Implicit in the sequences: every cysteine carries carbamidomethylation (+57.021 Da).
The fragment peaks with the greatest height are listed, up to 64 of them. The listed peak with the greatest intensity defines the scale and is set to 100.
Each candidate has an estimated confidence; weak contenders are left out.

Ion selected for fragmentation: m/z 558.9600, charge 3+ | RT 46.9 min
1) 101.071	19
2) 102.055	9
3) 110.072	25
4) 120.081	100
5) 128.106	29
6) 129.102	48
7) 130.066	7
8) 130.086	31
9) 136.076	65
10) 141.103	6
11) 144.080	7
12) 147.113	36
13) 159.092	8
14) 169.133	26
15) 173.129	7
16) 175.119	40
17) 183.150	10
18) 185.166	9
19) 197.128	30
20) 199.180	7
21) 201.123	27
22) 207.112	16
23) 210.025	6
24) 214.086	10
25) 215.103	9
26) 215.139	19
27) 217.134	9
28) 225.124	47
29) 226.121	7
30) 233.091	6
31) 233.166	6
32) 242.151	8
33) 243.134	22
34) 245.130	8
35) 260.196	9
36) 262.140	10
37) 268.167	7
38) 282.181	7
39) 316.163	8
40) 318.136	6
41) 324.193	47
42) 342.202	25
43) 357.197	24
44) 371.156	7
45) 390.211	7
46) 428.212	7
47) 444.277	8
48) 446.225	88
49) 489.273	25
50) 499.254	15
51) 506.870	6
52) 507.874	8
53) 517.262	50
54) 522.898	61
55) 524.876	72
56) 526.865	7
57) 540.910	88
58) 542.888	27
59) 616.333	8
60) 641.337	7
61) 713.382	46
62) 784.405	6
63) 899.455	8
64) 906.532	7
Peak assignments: 147.113 is y1 +K; 262.140 is y2 +D; 446.225 is y4 +PS; 517.262 is y5 +A; 616.333 is y6 +V; 713.382 is y7 +P; 357.197 is y7++; 899.455 is y9 +DA; 243.134 is b2 +(ac)-LS; 342.202 is b3 +V; 489.273 is b4 +F; 129.102 is y1-H2O; 130.086 is y1-NH3; 428.212 is y4-H2O; 215.103 is y4-NH3++; 499.254 is y5-H2O; 225.124 is b2-H2O; 324.193 is b3-H2O; 128.106 is a1; 215.139 is a2; 169.133 is internal-PV-CO; 173.129 is internal-TV-CO; 197.128 is internal-PV; 201.123 is internal-TV; 268.167 is internal-APV; 371.156 is internal-APSD; 120.081 is Imm-F
Proposed peptide: (ac)-LSVFSTVDAPVAPSDK
Estimated confidence: very strong
PTMs: acetylation on the N-terminus | Theoretical neutral mass: 1673.8512 Da | Bond coverage: 10 of 15 | Taxon: Homo sapiens | Order not shown by the fragments: L1-S2, S5-V7, D8-A9, P13-S14

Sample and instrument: Material from Homo sapiens was analysed. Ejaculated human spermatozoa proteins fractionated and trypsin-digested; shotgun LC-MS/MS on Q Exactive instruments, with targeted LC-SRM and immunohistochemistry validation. Experimental condition: material: ejaculated spermatozoa. The proteins had been digested by trypsin. Precursor fragmentation: HCD.